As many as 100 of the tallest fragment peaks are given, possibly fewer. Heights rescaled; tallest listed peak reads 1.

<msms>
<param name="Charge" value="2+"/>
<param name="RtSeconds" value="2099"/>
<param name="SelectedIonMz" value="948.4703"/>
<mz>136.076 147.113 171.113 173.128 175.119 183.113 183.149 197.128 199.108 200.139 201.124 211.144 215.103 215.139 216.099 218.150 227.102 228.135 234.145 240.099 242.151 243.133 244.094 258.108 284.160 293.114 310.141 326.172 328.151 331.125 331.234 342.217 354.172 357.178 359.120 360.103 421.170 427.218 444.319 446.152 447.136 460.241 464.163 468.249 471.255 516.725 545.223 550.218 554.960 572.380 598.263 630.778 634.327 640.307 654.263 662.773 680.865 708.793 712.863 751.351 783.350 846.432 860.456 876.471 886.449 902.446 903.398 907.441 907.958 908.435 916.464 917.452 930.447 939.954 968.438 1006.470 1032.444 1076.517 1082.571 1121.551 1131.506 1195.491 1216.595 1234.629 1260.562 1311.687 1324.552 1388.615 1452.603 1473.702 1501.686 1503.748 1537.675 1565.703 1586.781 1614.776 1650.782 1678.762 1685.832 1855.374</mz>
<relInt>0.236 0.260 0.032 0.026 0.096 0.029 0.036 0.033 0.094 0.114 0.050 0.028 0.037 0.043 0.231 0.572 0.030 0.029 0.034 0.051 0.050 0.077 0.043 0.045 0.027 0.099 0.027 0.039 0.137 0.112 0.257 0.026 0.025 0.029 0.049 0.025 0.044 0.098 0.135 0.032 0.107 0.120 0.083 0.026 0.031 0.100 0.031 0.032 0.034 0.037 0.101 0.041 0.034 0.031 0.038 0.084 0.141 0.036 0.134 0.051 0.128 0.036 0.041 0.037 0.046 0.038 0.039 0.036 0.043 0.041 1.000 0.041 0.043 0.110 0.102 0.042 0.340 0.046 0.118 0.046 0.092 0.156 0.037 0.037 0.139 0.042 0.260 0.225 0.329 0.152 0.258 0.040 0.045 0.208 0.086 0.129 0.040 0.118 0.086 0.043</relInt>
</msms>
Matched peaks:
y1 147.113
y2 218.150
y3 331.234
y4 444.319
y5 572.380
y11++ 712.863
b2 243.133
b3 357.178
b7 903.398
b8 1032.444
b8++ 516.725
b9 1195.491
b9++ 598.263
b10 1324.552
b10++ 662.773
b11 1452.603
b12 1565.703
b12++ 783.350
b13 1678.762
y2-H2O 200.139
y2-NH3 201.124
y11-CH4SO++ 680.865
b8-CH4SO 968.438
b9-CH4SO 1131.506
b10-NH3++ 654.263
b11-CH4SO 1388.615
b12-CH4SO 1501.686
b13-CH4SO 1614.776
a2 215.139
a13 1650.782
prec-CH4SO++ 916.464
prec-NH3++ 939.954
int QEY 421.170
int QEYE 550.218
immonium Y 136.076
Best candidate: (+27.99)-TLNDM(+15.99)RQEYEQLIAK
P(correct): 0.70
Could also be: none of these (prob. 0.30)

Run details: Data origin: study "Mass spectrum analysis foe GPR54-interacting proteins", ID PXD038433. Derived from Mus musculus. The study asks how the GPCR Gpr54, activated by kisspeptin-10 (Kp-10), controls Src kinase activity in osteoclasts. Gpr54 was immunoprecipitated from RAW264.7 macrophage lysates with or without 20 minutes of Kp-10 treatment, and co-precipitated proteins, especially phosphatases, were identified by label-free mass spectrometry. Recorded for this sample: strain: RAW264.7; material: macrophage cell line whole-cell lysate; time: 20 minutes; extract: anti-Gpr54 immunoprecipitation, on-bead tryptic digest. The protease here was trypsin. For these measurements the instrument was Q Exactive and fragmentation was done by HCD.